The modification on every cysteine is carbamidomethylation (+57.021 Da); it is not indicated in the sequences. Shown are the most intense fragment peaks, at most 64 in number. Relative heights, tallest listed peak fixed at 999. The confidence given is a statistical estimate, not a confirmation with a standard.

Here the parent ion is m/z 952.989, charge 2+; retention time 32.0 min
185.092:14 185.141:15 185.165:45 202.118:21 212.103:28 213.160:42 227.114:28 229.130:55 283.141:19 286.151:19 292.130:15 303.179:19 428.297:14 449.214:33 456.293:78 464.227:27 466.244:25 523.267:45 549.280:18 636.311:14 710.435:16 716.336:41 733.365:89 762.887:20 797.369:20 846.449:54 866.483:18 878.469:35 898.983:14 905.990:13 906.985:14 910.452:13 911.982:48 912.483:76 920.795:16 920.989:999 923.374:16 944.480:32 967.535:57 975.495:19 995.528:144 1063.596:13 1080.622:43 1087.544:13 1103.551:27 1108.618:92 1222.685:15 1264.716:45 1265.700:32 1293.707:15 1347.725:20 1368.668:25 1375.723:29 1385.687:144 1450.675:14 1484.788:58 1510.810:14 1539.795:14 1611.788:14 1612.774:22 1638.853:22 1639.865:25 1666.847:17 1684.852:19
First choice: VLSRPNAQELPSM(ox)YQR
Confidence: strong
Calculated monoisotopic mass: 1903.9574 Da
Matched intensity: 69%
Backbone bonds with an ion: 7 of 15
Taxon: Homo sapiens
Residues whose order the peaks leave open: V1-L2, S3-R4, P5-Q8, P11-M13, Q15-R16
Fragment assignments: 185.165: a2 | 213.160: b2 | 283.141: internal PNA | 286.151: y2-NH3 | 303.179: y2 | 428.297: a4 | 449.214: y3-NH3 | 456.293: b4 | 466.244: y3 | 549.280: y4-CH4SO | 636.311: y5-CH4SO | 716.336: y12-H2O++ | 733.365: y6-CH4SO | 797.369: y6 | 846.449: y7-CH4SO | 866.483: b8 | 910.452: y7 | 920.989: prec-CH4SO++ | 944.480: prec-NH3++ | 967.535: a9 | 975.495: y8-CH4SO | 995.528: b9 | 1080.622: a10 | 1103.551: y9-CH4SO | 1108.618: b10 | 1385.687: y12-CH4SO

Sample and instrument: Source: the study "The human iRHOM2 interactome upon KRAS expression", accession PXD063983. The sample is from Homo sapiens. Sample conditions: material: cells (anti-HA immunoprecipitate); genotype: HA-iRhom2 wild type; treatment: GFP control; medium: DMEM high glucose with 10% FBS; extract: anti-HA pull-down, on-bead tryptic digest. The peptides result from digestion with trypsin. Recorded with HCD fragmentation (instrument: Q Exactive).